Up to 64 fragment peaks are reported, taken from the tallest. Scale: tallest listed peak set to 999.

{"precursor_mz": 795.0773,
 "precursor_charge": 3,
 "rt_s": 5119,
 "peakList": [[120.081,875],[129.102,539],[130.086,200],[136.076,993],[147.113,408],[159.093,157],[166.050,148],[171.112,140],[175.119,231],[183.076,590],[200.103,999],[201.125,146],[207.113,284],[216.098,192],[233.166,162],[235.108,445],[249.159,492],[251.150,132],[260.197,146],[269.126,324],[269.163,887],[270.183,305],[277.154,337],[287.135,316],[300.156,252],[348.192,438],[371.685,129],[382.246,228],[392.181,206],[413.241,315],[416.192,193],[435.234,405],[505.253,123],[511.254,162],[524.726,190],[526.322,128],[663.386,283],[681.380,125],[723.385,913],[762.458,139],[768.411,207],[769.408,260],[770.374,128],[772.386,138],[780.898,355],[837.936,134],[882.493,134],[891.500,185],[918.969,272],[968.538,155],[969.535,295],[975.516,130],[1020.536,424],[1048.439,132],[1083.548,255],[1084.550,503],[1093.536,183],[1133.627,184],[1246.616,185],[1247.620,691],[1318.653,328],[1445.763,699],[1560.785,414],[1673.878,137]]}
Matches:
1. AQSFIYIDPTNIEESKTWLK (99%)
Mods: none
Molecular formula: C110H167N25O34
Precursor error: -0.3 ppm
Bonds covered: 12 of 19
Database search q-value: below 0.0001
Stretches of unproven order: A1-Q2, I5-Y6, P9-N11, S15-W18
What each peak is: b2 200.10, imm. Y 136.08, y12²⁺ 723.39, imm. F 120.08, y12 1445.76, b2-NH3 183.08, y1-H2O 129.10, int IY-CO 249.16, int SF 235.11, int SFI 348.19, y8 1020.54, y13 1560.79, y1 147.11, y13²⁺ 780.90, int IY 277.15, b3-H2O 269.13, b3 287.14, int SF-CO 207.11, int YID 392.18, y1-NH3 130.09, b4-H2O 416.19, int QS 216.10, y7 891.50, y9 1133.63, int SFIY 511.25, imm. W 159.09, y2 260.20, y6 762.46, y13-NH3²⁺ 772.39, y14 1673.88, y16²⁺ 975.52

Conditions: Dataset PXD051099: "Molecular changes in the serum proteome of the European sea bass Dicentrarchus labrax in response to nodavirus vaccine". The sample under study is from Dicentrarchus labrax. The study characterises the serum proteome of European sea bass by shotgun proteomics and compares serum from fish vaccinated against red-spotted grouper nervous necrosis nodavirus (RGNNV) with serum from unvaccinated fish. Sample conditions: material: blood serum. Digest: trypsin. The mass spectrometer was Orbitrap Exploris 480.